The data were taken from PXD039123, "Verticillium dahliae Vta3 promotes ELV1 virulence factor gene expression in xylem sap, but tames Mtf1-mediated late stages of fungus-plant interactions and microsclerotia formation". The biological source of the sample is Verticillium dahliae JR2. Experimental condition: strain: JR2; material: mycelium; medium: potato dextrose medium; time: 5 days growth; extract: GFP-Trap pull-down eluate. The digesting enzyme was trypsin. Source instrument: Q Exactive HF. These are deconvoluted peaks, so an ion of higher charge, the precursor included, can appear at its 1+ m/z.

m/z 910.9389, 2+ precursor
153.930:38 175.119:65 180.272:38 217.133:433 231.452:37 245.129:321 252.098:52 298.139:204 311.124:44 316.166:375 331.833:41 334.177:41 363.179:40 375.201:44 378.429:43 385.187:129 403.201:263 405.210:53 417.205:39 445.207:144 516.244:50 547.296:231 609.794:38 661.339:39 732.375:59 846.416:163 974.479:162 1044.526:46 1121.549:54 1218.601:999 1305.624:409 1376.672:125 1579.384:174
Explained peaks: 175.119 (y1 +R); 547.296 (y5); 661.339 (y6 +N); 732.375 (y7 +A); 846.416 (y8 +N); 974.479 (y10 +GA); 1121.549 (y11 +F); 1218.601 (y12 +P); 609.794 (y12++); 1305.624 (y13 +S); 1376.672 (y14 +A); 298.139 (b3 +(ac)-SAP); 445.207 (b4 +F); 516.244 (b5 +A); 217.133 (int. PF-CO); 245.129 (int. PF); 316.166 (int. APF)
Hits:
1. (ac)-SAPFASPFGANANPFGAR (confidence 99%)
PTMs: acetylation on the N-terminus
Chemical formula: C83H117N23O24
Monoisotopic mass: 1819.8642 Da
Bonds covered: 11 of 17
Observed mass: 1819.863 Da
Order not shown by the fragments: S1-P3, G9-A10, P14-A17